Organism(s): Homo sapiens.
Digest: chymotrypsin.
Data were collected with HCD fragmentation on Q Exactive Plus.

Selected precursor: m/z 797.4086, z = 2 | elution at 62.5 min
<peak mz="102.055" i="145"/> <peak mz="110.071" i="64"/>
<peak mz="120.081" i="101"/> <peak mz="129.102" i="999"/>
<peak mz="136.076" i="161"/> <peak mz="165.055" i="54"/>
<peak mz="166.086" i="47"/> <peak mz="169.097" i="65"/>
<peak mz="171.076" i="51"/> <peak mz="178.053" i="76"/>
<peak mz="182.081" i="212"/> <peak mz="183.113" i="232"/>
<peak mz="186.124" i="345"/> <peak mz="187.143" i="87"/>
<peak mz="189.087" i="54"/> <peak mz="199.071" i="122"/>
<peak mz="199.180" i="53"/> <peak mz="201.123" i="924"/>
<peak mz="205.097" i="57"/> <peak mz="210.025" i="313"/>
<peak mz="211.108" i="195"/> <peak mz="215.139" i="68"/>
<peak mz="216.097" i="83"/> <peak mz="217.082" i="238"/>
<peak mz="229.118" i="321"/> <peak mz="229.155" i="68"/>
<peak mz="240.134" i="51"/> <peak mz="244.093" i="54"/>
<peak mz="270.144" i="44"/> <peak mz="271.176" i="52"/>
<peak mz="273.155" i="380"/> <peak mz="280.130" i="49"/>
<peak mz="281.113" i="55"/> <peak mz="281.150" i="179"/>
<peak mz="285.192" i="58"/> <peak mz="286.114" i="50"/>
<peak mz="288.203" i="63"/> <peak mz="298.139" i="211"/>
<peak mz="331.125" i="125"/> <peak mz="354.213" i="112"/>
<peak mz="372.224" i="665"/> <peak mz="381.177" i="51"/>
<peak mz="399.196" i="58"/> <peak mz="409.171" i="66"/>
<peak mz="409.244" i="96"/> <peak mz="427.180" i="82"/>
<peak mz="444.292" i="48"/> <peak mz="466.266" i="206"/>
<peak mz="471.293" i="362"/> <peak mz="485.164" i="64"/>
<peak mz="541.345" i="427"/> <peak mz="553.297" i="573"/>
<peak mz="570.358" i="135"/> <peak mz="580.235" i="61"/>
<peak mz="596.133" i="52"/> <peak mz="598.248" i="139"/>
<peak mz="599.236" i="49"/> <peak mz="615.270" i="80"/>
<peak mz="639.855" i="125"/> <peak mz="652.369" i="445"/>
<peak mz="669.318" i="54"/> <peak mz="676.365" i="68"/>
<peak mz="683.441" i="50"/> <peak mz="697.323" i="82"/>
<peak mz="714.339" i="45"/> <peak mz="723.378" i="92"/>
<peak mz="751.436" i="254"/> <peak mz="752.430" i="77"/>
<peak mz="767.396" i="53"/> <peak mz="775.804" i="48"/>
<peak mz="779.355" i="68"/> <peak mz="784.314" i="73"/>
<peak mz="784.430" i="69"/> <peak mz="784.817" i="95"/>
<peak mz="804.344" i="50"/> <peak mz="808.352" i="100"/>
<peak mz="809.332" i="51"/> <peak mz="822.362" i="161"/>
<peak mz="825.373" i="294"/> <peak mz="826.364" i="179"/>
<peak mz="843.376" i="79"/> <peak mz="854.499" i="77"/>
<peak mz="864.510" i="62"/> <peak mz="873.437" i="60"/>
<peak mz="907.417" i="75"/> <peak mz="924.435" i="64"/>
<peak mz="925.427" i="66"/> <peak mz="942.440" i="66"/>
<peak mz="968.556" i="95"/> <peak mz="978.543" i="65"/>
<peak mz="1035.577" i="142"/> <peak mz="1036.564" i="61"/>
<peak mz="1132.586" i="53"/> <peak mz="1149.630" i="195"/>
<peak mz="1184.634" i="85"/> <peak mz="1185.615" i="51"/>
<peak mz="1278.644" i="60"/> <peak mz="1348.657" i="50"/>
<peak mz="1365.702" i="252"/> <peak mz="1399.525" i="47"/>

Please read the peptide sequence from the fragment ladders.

The precursor sits at m/z 797.4086 with charge 2+, so the neutral mass is 1592.803 Da.

The y ions, taken from the C-terminus, build up from water plus a proton (19.018):
y1 182.081: +163.063 = Y
y2 281.150: +99.069 = V
y3 409.244: +128.094 = K
y4 466.266: +57.022 = G
y5 553.297: +87.031 = S
y6 652.369: +99.072 = V
y7 751.436: +99.067 = V
y8 864.510: +113.074 = L/I
y9 978.543: +114.033 = N
y10 1035.577: +57.034 = G
y11 1149.630: +114.053 = N
y13 1365.702: +216.072 = a gap that may be D + T, or E + S (this step gives no order)
Delta (MH+ - last y): 228.11 = a gap that may be D + L/I, or E + V, or M + P (this step gives no order)

We read the b series from the N-terminus, starting from a proton (1.007):
b2 229.118: +228.111 = a gap that may be D + L/I, or E + V, or M + P (this step gives no order)
b? 843.376: +614.258 = a gap of unknown composition
b? 942.440: +99.064 = V

The steps fix <228.111><216.072>NGNLVVSGKVY, where a mass stands for residues that they leave open. L is written for L/I.

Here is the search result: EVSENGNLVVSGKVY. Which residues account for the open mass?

228.111 Da is EV, whose residues add up to 228.111.
216.072 Da is SE, whose residues add up to 216.075.
The peptide's calculated mass is 1592.805 Da.

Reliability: 0.99
Peak annotations: 102.055 is a1, 136.076 is immonium Y, 182.081 is y1, 186.124 is int(GK), 189.087 is int(SE-CO), 199.071 is int(SE-H2O), 201.123 is a2, 211.108 is b2-H2O, 216.097 is int(EN-CO), 217.082 is int(SE), 229.118 is b2, 244.093 is int(EN), 273.155 is int(SGK), 281.150 is y2, 285.192 is int(GKV), 286.114 is int(NGN), 298.139 is b3-H2O, 331.125 is int(SEN), 372.224 is int(VSGK), 399.196 is int(NGNL), 409.244 is y3, 427.180 is b4-H2O, 466.266 is y4, 553.297 is y5, 598.248 is b6-H2O, 599.236 is b6-NH3, 652.369 is y6, 751.436 is y7, 825.373 is b8-H2O, 826.364 is b8-NH3, 843.376 is b8, 864.510 is y8, 924.435 is b9-H2O, 925.427 is b9-NH3, 942.440 is b9, 978.543 is y9, 1035.577 is y10, 1132.586 is y11-NH3, 1149.630 is y11, 1278.644 is y12, 1348.657 is y13-NH3, 1365.702 is y13